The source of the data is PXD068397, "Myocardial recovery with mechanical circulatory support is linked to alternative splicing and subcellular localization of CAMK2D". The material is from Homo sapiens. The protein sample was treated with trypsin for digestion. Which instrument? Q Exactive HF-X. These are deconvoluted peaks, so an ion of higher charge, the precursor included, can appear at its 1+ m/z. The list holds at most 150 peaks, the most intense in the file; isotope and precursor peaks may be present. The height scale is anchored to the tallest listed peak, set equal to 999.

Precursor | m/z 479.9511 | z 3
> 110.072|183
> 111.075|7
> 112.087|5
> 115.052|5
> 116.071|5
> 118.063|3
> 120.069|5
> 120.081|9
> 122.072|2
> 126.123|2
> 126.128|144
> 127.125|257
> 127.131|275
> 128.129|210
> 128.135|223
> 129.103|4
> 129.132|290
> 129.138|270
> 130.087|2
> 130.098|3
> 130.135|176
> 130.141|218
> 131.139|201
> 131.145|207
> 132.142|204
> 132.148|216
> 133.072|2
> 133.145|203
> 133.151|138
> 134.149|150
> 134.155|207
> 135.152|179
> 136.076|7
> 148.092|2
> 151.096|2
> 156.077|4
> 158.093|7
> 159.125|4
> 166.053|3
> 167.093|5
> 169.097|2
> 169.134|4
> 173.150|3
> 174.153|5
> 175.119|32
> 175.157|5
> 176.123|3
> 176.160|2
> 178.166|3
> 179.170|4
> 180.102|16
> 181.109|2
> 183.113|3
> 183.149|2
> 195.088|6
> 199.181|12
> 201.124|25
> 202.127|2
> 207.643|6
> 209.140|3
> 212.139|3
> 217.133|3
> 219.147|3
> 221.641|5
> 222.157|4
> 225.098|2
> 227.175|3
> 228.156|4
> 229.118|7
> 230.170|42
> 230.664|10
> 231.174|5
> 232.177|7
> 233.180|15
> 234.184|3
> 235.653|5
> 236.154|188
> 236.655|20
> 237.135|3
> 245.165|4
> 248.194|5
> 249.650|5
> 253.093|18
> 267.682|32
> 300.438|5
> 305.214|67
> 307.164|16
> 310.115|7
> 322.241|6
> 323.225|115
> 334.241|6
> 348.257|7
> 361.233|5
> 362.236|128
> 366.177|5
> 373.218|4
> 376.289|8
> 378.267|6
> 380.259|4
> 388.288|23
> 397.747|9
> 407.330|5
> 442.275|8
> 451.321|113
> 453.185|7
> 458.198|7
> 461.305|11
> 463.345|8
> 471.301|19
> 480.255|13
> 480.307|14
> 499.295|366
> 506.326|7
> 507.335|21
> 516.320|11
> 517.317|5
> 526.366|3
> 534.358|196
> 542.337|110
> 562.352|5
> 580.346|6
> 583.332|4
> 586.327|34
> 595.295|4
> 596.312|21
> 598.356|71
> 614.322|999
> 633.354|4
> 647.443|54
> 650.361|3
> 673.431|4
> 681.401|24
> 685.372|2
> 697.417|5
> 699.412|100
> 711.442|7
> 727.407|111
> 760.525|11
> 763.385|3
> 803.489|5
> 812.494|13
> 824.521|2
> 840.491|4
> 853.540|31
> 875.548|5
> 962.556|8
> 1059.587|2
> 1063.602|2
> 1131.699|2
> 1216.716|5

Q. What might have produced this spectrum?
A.
  [+304.2071]-GHDLIM[+15.9949]K[+304.2071] | confident, 99%

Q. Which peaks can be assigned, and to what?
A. imm H (110.072) | imm H M+1 (111.075) | reporter ion (126.123) | reporter ion (126.128) | reporter ion (127.125) | reporter ion (127.131) | reporter ion (128.129) | reporter ion (128.135) | reporter ion (129.132) | reporter ion (129.138) | reporter ion (130.135) | reporter ion (130.141) | reporter ion (131.139) | reporter ion (131.145) | reporter ion (132.142) | reporter ion (132.148) | reporter ion (133.145) | reporter ion (133.151) | reporter ion (134.149) | reporter ion (134.155) | reporter ion (135.152) | int LI-CO (199.181) | int DL-CO (201.124) | int DL-CO M+1 (202.127) | int HD-CO (225.098) | int LI (227.175) | int DL (229.118) | int HD (253.093) | tag ion (305.214) | a(1) (334.241) | b(1) (362.236) | int HDL (366.177) | y(1) (451.321) | a(2) (471.301) | b(2) (499.295) | y(2)-CH4SO (534.358) | y(2)-H2O (580.346) | a(3) (586.327) | b(3)-H2O (596.312) | y(2) (598.356) | b(3) (614.322) | y(3)-CH4SO (647.443) | a(4) (699.412) | y(3) (711.442) | b(4) (727.407) | y(4)-CH4SO (760.525) | a(5) (812.494) | y(4) (824.521) | b(5) (840.491) | y(5)-CH4SO (875.548) | y(6)-NH3 (1059.587)